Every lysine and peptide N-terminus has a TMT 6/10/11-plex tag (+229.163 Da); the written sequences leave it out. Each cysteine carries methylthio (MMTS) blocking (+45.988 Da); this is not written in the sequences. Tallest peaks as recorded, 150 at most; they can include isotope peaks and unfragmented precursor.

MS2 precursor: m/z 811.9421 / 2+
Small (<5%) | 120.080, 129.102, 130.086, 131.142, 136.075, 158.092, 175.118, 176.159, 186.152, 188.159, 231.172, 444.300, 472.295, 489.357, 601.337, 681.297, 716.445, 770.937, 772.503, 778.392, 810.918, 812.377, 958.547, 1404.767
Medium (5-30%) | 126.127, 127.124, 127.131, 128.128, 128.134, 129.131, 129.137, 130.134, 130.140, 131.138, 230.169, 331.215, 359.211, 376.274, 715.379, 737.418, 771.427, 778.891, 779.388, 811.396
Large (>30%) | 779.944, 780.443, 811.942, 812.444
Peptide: ELENQM(+15.99)GSLK, secure, 99%
Mods: oxidation on M6 | Chemical formula: C63[13C]8H121N15[15N]2O23S | Calculated monoisotopic mass: 1621.8751 Da | Intensity explained: 87% | Cleavages seen: 6 of 9 | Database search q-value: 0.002 | Source protein: Sarcolemmal membrane-associated protein (Slmap, P0C219) | Taxon: Rattus norvegicus | Order not fixed by the main ion series: Q5-S8
Annotated peaks:
- 376.274: y1 +K
- 489.357: y2 +L
- 359.211: b1 +E
- 472.295: b2 +L
- 601.337: b3 +E
- 715.379: b4 +N
- 716.445: y5-CH4SO
- 958.547: y7-CH4SO
- 331.215: a1
- 444.300: a2
- 779.944: precursor-CH4SO^2+
- 811.942: precursor^2+
- 230.169: intact tag
- 126.127: tag reporter
- 127.124: tag reporter
- 127.131: tag reporter
- 128.128: tag reporter
- 128.134: tag reporter
- 129.131: tag reporter
- 129.137: tag reporter
- 130.134: tag reporter
- 130.140: tag reporter
- 131.138: tag reporter
- 131.142: tag reporter
- 231.172: intact tag isotope
- 780.443: precursor-CH4SO^2+ isotope
- 812.444: precursor^2+ isotope

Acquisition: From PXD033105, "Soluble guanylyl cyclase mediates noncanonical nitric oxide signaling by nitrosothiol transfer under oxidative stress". Organisms in this study: Mus musculus and Rattus norvegicus. The proteins had been digested by trypsin. Note that the instrument was Q Exactive HF.